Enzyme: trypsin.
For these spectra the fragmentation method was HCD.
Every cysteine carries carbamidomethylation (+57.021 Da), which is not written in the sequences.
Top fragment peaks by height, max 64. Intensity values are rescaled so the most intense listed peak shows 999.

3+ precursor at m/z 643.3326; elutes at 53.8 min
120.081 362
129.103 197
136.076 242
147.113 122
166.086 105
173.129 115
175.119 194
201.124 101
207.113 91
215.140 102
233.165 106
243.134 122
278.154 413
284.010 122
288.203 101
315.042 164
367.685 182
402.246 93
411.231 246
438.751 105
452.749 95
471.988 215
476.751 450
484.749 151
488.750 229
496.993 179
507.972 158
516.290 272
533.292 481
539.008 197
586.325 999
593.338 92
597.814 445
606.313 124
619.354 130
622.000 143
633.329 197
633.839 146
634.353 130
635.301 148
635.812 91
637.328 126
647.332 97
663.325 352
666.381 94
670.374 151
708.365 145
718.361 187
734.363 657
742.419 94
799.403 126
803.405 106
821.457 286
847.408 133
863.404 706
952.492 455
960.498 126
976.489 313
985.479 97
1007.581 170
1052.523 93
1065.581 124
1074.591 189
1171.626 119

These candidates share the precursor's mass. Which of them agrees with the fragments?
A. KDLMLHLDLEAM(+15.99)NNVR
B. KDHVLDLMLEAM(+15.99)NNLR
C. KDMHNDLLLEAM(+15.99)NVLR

(B)
Counting the matched b and y ions gives 1 for A, 20 for B and 3 for C.

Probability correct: 0.99
Peak labels:
y1+: 175.119
internal LE-CO: 215.140
internal LE: 243.134
y2+: 288.203
y6++: 367.685
y3+: 402.246
b7++: 411.231
b8++: 476.751
y8++: 488.750
y4+: 516.290
b9++: 533.292
b5+: 593.338
b10++: 597.814
precursor-CH4SO+++: 622.000
b11++: 633.329
precursor-H2O+++: 637.328
y5+: 663.325
b6+: 708.365
y6+: 734.363
y7-CH4SO+: 799.403
b7+: 821.457
y7+: 863.404
b8+: 952.492
y8+: 976.489
b9+: 1065.581